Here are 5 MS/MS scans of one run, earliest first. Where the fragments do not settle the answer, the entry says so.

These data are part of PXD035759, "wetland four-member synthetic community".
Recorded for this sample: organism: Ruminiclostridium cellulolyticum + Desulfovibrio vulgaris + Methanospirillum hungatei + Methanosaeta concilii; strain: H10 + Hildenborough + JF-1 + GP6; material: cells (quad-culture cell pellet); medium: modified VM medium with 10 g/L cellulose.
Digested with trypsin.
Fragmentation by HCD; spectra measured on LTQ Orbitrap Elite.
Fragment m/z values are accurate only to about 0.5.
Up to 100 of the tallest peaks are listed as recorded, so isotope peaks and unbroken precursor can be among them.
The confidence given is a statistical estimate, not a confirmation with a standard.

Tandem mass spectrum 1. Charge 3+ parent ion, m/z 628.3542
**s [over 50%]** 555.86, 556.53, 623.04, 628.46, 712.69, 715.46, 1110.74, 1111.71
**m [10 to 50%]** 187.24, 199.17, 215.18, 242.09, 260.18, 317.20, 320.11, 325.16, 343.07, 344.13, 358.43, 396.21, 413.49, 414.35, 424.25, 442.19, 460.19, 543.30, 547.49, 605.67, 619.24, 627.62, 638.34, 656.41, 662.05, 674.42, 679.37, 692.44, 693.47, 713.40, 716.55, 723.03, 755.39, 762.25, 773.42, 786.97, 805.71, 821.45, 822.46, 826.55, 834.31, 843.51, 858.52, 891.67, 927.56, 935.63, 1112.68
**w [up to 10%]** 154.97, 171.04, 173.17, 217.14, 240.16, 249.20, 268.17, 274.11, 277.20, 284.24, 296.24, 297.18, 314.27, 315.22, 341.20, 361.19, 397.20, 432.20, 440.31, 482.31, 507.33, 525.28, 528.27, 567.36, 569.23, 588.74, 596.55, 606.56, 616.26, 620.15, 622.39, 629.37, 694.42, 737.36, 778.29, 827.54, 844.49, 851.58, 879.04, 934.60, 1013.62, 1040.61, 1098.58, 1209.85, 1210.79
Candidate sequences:
- TN[+0.9840]GSVTIVPGIQPTKELK 0.99
Precursor mass error: -0.2 ppm
Measured neutral mass: 1882.041 Da
Ion assignments: 199.17 = b2-H2O, 217.14 = b2, 260.18 = y2, 274.11 = b3, 343.07 = b4-H2O, 358.43 = y6(2+), 361.19 = b4, 442.19 = b5-H2O, 460.19 = b5, 507.33 = y9(2+), 543.30 = b6-H2O, 555.86 = y10(2+), 605.67 = y11(2+), 656.41 = b7-H2O, 662.05 = y12(2+), 674.42 = b7, 712.69 = y13(2+), 715.46 = y6, 716.55 = y6 isotope, 755.39 = b8-H2O, 762.25 = y14(2+), 773.42 = b8, 805.71 = y15(2+), 834.31 = y16(2+), 843.51 = y7, 844.49 = y7 isotope, 891.67 = y17(2+), 927.56 = b10, 1013.62 = y9, 1040.61 = b11, 1110.74 = y10, 1111.71 = y10 isotope, 1209.85 = y11, 1210.79 = y11 isotope

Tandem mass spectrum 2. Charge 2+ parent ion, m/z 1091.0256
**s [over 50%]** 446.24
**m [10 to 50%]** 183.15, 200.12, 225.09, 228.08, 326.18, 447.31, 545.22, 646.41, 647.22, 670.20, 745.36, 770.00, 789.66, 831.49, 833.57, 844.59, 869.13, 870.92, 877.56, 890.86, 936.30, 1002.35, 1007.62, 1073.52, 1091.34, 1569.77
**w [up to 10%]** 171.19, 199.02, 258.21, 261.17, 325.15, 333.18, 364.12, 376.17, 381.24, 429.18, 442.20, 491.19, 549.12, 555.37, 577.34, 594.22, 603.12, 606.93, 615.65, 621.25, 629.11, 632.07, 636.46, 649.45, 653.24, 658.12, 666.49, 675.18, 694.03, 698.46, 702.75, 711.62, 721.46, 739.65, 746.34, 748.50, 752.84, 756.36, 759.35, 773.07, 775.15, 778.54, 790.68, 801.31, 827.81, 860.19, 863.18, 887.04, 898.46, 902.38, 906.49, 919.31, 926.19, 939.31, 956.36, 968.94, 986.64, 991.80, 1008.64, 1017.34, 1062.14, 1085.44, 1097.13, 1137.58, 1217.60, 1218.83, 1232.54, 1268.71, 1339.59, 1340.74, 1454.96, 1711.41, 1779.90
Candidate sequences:
- NLSSPIDNDW[+31.9898]YVVTVPSSR 0.90
Precursor mass error: -0.9 ppm
Measured neutral mass: 2180.037 Da
Ion assignments: 200.12 = a2, 228.08 = b2, 429.18 = y4-NH3, 446.24 = y4, 447.31 = y4 isotope, 545.22 = y5, 594.22 = b6-H2O, 646.41 = y6, 647.22 = y6 isotope, 745.36 = y7, 746.34 = y7 isotope, 844.59 = y8, 939.31 = b9-NH3, 956.36 = b9, 1007.62 = y9, 1008.64 = y9 isotope, 1340.74 = y11, 1569.77 = y13, 1779.90 = y15

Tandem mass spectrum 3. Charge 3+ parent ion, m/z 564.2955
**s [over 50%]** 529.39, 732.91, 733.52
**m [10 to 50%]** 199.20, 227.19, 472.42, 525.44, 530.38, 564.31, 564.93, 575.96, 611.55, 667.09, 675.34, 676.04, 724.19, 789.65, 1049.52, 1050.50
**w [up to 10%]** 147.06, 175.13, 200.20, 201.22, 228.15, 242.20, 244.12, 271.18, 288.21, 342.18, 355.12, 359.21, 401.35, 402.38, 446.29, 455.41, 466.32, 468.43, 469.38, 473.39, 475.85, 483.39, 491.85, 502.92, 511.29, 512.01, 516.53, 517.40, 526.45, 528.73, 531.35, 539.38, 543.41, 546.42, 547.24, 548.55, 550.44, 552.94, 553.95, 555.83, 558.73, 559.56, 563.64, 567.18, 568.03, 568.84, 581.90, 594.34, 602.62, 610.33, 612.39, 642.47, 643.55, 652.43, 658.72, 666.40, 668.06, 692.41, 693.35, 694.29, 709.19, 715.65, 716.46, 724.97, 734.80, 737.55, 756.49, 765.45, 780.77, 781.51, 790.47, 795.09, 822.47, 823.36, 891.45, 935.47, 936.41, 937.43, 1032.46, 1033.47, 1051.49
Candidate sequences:
- LLDQAEAGDNIGALLR and a sodium ion in place of a proton (+21.982 Da), position not fixed by the fragments 0.90
Measured neutral mass: 1689.865 Da
Ion assignments: 175.13 = y1, 199.20 = a2, 227.19 = b2, 288.21 = y2, 342.18 = b3, 401.35 = y3, 402.38 = y3 isotope, 472.42 = y4, 473.39 = y4 isotope, 475.85 = y9(2+), 525.44 = b10(2+), 529.39 = y5, 530.38 = y5 isotope, 558.73 = precursor-H2O(3+), 575.96 = y11(2+), 611.55 = y12(2+), 642.47 = y6, 643.55 = y6 isotope, 675.34 = y13(2+), 732.91 = y14(2+), 756.49 = y7, 789.65 = y15(2+), 935.47 = b9, 936.41 = b9 isotope, 1049.52 = b10, 1050.50 = b10 isotope

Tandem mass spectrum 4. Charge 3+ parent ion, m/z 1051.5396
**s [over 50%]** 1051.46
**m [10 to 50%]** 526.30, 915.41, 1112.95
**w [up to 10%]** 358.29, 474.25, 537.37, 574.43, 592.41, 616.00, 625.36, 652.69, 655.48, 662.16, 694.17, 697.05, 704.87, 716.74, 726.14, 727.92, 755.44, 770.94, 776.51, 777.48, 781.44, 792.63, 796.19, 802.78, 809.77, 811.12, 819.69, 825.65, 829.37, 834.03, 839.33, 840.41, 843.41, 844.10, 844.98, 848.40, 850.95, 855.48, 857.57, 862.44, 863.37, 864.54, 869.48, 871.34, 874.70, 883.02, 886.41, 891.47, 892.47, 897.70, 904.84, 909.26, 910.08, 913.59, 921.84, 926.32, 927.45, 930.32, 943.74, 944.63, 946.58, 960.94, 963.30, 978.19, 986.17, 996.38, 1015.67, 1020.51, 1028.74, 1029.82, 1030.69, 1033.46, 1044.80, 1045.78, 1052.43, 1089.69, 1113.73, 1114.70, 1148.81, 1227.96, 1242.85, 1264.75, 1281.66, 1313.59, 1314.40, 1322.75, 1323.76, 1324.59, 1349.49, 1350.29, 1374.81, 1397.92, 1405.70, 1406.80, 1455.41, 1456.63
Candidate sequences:
- KLVLTLGYSHPVEM[+15.9949]EDPEGIATEVPAPNK with an M+2 precursor 0.98
Measured neutral mass: 3151.597 Da (M+2 peak)
Ion assignments: 358.29 = y3, 526.30 = y5, 625.36 = y6, 855.48 = y8, 915.41 = b16(2+), 1112.95 = b20(2+) or b10, 1148.81 = b21(2+), 1313.59 = b24(2+), 1322.75 = y13, 1323.76 = y13 isotope, 1349.49 = y25(2+), 1405.70 = y26(2+), 1455.41 = y27(2+)

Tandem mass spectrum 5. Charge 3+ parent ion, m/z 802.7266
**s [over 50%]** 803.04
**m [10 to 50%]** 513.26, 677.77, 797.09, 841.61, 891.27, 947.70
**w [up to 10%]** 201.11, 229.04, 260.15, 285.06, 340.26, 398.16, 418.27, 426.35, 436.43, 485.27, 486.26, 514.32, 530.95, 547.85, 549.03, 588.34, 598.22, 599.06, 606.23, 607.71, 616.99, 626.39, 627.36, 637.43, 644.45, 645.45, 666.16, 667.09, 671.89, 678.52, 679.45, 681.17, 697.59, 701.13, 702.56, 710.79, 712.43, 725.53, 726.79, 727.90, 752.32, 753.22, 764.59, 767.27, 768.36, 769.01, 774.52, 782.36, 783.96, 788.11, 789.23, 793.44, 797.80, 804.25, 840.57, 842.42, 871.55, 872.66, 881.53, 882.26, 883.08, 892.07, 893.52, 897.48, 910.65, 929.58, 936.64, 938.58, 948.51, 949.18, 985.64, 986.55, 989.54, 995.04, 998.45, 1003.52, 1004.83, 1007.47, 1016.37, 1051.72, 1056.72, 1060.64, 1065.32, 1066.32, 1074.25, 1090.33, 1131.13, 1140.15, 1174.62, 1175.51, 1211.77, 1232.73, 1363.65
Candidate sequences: unknown
Measured neutral mass: 2405.158 Da